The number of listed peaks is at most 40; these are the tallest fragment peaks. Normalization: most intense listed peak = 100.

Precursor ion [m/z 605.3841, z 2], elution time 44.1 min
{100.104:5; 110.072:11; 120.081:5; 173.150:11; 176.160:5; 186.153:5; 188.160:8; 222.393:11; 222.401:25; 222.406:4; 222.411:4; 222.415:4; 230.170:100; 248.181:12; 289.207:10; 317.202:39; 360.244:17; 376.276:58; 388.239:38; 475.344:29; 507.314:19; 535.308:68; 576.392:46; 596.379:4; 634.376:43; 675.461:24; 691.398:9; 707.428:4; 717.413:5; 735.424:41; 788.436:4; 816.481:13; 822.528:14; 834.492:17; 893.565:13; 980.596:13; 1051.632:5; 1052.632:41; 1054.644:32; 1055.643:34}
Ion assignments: 376.276: y_1, 475.344: y_2, 576.392: y_3, 675.461: y_4, 822.528: y_5, 893.565: y_6, 317.202: b_1, 388.239: b_2, 535.308: b_3, 634.376: b_4, 735.424: b_5, 834.492: b_6, 717.413: b_5-H2O, 816.481: b_6-H2O, 289.207: a_1, 360.244: a_2, 507.314: a_3, 707.428: a_5, 596.379: precursor-H2O²⁺, 120.081: imm. F, 230.170: intact tag
Ranking:
- [TMT6plex]-SAFVTVK[TMT6plex] (confidence 0.99)
Share of listed intensity explained: 71% | Backbone bonds with an ion: 6 of 6 | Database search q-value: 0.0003 | Protein match: Titin (Ttn, A2ASS6) | Position in protein: 25894-25900

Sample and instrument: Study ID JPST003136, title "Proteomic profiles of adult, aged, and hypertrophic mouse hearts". The sample was taken from Mus musculus. Sample conditions: strain: C57BL/6J; material: heart left ventricle. Protease for the digest: trypsin. Note that the data were acquired on Q Exactive with HCD fragmentation.